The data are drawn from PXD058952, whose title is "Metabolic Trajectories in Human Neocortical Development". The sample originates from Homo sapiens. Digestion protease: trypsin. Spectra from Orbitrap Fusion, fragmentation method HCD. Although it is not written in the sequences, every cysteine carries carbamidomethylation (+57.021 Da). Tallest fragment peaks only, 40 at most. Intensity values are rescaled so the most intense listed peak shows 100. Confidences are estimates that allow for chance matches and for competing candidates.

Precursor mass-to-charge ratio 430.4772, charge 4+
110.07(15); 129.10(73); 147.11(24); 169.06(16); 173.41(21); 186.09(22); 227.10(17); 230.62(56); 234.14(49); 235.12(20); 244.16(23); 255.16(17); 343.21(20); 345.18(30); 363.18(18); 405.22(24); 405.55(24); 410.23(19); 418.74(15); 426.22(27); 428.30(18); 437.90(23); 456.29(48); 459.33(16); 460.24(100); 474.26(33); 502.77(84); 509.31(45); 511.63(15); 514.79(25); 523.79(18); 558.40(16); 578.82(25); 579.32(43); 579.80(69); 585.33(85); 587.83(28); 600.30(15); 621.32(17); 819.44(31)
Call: RVSLEPHQGPGTPESK, probability 99%
Chemical formula: C73H119N23O25
Precursor error: +2.9 ppm
Matched intensity: 69%
Bond coverage: 11 of 15
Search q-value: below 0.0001
From protein: Nuclear mitotic apparatus protein 1 (NUMA1, Q14980)
Location: 1989-2004
Protein's organism: Homo sapiens
Precursor neutral mass: 1717.880 Da
Order not fixed by the main ion series: R1-S3, P6-H7, P10-G11
Marked peaks:
110.07(15) imm. H; 129.10(73) y1-18; 147.11(24) y1; 169.06(16) unknown; 173.41(21) unknown; 186.09(22) int(QG); 227.10(17) int(EP); 230.62(56) y4(2+); 234.14(49) y2; 235.12(20) int(PH); 244.16(23) unknown; 255.16(17) unknown; 343.21(20) b3; 345.18(30) y3-18; 363.18(18) y3; 405.22(24) unknown; 405.55(24) unknown; 410.23(19) b7(2+); 418.74(15) unknown; 426.22(27) prec-17(4+); 428.30(18) a4; 437.90(23) unknown; 456.29(48) b4; 459.33(16) unknown; 460.24(100) y4; 474.26(33) b8(2+); 502.77(84) b9(2+); 509.31(45) unknown; 511.63(15) unknown; 514.79(25) unknown; 523.79(18) unknown; 558.40(16) unknown; 578.82(25) unknown; 579.32(43) unknown; 579.80(69) b11(2+); 585.33(85) b5; 587.83(28) unknown; 600.30(15) y6-18; 621.32(17) b12-18(2+); 819.44(31) b7